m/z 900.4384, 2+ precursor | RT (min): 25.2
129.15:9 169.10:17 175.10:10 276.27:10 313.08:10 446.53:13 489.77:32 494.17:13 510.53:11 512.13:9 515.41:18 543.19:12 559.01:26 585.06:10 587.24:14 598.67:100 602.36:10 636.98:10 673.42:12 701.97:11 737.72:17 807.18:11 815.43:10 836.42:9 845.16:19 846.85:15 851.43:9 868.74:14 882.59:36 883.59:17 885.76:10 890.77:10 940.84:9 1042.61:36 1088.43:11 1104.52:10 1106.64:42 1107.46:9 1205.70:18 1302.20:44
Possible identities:
  VNQGPVVGM(+15.99)SAAASPENR (prob. 0.90)
Theoretical neutral mass: 1798.8632 Da; Precursor mass error: -0.5 ppm; Cleavages seen: 7 of 17; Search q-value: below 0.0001; From protein: Ppg3 (TGME49_221630, S8FE23); Protein's organism: Toxoplasma gondii
Peaks accounted for: y1+ at 175.10; y4+ at 515.41; y5+ at 602.36; y6+ at 673.42; y8+ at 815.43; y11+ at 1106.64; y11+ iso1 at 1107.46; y12+ at 1205.70

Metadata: Organism(s): Toxoplasma gondii. Digestion protease: trypsin. Acquisition was done on Orbitrap Eclipse. Low-resolution MS/MS; allow 0.5 m/z on fragment masses.